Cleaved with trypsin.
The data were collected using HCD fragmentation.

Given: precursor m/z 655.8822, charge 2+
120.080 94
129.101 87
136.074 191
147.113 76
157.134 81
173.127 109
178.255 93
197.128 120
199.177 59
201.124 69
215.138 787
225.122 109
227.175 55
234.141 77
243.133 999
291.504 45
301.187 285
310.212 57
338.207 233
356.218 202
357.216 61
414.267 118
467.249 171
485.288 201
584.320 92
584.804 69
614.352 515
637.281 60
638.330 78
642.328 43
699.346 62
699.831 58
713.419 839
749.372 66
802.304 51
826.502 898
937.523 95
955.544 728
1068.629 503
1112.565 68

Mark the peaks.
243.133 b2 | 826.502 y8 | 713.419 y7 | 215.138 a2 | 955.544 y9 | 614.352 y6 | 1068.629 y10 | 301.187 y3 | 338.207 b3-H2O | 356.218 b3 | 467.249 b4-H2O | 414.267 y4 | 225.122 b2-H2O | 129.101 y1-H2O | 147.113 y1 | 357.216 y7 2+ | 227.175 int LL

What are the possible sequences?
ELLELVEALGPK (confidence 0.99)

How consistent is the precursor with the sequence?
The expected m/z is 655.8819, making the error +0.4 ppm.

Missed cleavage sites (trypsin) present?
No site was missed.

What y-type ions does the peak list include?
y1, y3, y4, y6, y7, y8, y9 and y10.